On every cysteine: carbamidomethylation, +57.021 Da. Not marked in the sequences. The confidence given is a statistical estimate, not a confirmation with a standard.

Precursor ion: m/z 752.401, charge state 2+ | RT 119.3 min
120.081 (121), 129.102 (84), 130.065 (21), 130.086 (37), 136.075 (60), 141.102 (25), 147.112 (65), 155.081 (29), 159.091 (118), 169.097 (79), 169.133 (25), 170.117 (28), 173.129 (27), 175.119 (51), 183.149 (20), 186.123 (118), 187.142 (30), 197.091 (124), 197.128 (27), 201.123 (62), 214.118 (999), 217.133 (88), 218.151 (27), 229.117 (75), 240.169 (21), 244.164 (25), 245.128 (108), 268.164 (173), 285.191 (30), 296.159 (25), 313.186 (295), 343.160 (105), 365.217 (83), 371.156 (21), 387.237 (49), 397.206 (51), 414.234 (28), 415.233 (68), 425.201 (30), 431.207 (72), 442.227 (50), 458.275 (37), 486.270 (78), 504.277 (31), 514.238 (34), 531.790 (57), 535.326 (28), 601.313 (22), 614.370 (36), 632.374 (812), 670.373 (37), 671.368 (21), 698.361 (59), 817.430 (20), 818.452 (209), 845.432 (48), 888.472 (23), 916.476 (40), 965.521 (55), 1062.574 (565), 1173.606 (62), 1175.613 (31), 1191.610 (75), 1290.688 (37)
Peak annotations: 214.118 (b2) | 632.374 (y6) | 1062.574 (y9) | 313.186 (b3) | 818.452 (y7) | 268.164 (internal PGL) | 197.091 (b2-17) | 120.081 (Imm-F) | 159.091 (Imm-W) | 186.123 (a2) | 245.128 (internal PF) | 343.160 (internal NVE) | 217.133 (internal PF-28) | 129.102 (y1-18) | 365.217 (y3) | 486.270 (internal PGLFA) | 229.117 (internal VE) | 1191.610 (y10) | 431.207 (internal PFW) | 415.233 (internal PGLF) | 147.112 (y1) | 201.123 (y2-17) | 1173.606 (y10-18) | 698.361 (internal PFWPGL) | 531.790 (y9^2+) | 965.521 (y8) | 442.227 (b4) | 1290.688 (y11) | 130.086 (y1-17) | 425.201 (b4-17) | 285.191 (a3) | 155.081 (internal PG) | 414.234 (a4) | 535.326 (y5) | 218.151 (y2) | 296.159 (b3-17)
Match: VNVEPFWPGLFAK (99%)
Elemental formula: C75H106N16O17
Protein: Large ribosomal subunit protein P1 (RPLP1, P05386)
Taxon: Homo sapiens

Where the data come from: Species: Homo sapiens. Conditions of this sample: run type: fraction series; strain: HEK293; material: cells; dose: 1 mg peptide; fraction: 04. Fragmentation used: HCD.